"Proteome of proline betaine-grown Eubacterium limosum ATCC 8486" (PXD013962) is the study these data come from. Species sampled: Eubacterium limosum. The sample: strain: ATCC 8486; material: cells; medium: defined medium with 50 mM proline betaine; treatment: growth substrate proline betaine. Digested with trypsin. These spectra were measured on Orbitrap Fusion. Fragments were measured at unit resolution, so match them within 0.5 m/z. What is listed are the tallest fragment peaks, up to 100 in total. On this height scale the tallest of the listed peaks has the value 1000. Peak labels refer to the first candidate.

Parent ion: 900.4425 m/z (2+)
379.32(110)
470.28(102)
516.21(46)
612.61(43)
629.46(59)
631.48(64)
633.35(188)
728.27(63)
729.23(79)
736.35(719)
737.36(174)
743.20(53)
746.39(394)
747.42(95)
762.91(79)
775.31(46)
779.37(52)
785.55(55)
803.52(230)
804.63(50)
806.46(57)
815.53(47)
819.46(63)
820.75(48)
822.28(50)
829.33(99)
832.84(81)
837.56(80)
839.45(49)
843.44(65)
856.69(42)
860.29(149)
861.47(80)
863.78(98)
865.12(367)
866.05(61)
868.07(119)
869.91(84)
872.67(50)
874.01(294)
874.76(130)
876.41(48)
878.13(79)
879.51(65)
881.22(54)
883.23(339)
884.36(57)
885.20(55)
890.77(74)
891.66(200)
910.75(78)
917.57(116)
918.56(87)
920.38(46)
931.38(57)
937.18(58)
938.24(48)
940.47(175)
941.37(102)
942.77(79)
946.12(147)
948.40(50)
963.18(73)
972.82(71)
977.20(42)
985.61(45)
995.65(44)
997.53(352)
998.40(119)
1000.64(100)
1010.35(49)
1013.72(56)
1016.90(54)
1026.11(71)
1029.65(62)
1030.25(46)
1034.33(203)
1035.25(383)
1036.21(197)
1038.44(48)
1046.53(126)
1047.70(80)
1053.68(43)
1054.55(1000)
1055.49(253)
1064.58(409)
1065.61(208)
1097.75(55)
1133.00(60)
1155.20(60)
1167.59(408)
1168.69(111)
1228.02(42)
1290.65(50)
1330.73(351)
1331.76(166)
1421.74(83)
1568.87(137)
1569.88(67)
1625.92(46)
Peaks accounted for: {"y3": 379.32, "b5": 470.28, "b6": 633.35, "y6": 736.35, "y6 M+1": 737.36, "b7": 746.39, "b7 M+1": 747.42, "b8-H2O": 785.55, "b8": 803.52, "b8 M+1": 804.63, "y15++": 815.53, "p-H2O++": 891.66, "b10": 917.57, "b10 M+1": 918.56, "y8": 940.47, "y8 M+1": 941.37, "y9": 997.53, "y9 M+1": 998.40, "b11-H2O": 1046.53, "b11-H2O M+1": 1047.70, "y10": 1054.55, "y10 M+1": 1055.49, "b11": 1064.58, "b11 M+1": 1065.61, "y11": 1167.59, "y11 M+1": 1168.69, "b13": 1290.65, "y12": 1330.73, "y12 M+1": 1331.76, "b14": 1421.74, "b15": 1568.87, "b15 M+1": 1569.88, "b16": 1625.92}
Best hit: GLDALYIGGGFPEMFGR (99%)
PTMs: none; Chemical formula: C83H122N20O23S; Theoretical neutral mass: 1798.8712 Da; Precursor mass error: -0.4 ppm; Intensity explained: 54%; Bonds covered: 12 of 16; Observed mass: 1798.870 Da